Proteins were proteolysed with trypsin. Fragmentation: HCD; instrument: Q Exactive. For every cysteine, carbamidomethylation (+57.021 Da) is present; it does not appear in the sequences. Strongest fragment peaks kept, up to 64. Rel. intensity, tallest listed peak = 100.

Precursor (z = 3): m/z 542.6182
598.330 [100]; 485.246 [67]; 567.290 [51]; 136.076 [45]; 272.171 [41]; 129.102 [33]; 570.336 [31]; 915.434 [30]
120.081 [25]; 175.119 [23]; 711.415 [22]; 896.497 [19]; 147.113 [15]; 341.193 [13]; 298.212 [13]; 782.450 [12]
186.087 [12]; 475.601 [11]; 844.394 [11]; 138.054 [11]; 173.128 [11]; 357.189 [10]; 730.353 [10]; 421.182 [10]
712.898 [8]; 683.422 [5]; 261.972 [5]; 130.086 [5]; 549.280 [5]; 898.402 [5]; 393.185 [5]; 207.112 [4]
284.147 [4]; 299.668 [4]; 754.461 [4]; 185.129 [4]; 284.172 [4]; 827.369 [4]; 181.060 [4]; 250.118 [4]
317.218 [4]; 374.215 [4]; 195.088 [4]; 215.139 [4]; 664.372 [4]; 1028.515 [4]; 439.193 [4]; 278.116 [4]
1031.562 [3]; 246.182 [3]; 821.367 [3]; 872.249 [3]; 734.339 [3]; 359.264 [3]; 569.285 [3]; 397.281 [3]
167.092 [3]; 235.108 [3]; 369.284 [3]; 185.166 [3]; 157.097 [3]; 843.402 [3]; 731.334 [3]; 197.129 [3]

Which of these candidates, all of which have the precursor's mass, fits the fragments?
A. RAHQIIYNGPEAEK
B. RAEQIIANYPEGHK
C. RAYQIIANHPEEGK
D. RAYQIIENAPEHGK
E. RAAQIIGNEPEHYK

The peptide is RAEQIIANYPEGHK (B). Totals of matched b and y ions: 2 for A, 16 for B, 2 for C, 4 for D and 1 for E.

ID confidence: almost certain
Matched peaks: 598.330 b5, 485.246 b4, 567.290 y5, 136.076 immonium Y, 129.102 y1-18, 570.336 a5, 915.434 y8, 711.415 b6, 896.497 b8, 147.113 y1, 341.193 y3, 298.212 internal-IIA, 782.450 b7, 186.087 internal-AN, 844.394 y7, 357.189 b3, 730.353 y6, 421.182 internal-PEGH, 683.422 a6, 130.086 y1-17, 549.280 y5-18, 898.402 y8-17, 284.147 y5(2+), 299.668 b5(2+), 754.461 a7, 185.129 internal-IA, 284.172 y2, 827.369 y7-17, 250.118 internal-NY-28, 195.088 internal-GH, 1028.515 y9, 278.116 internal-NY, 167.092 internal-GH-28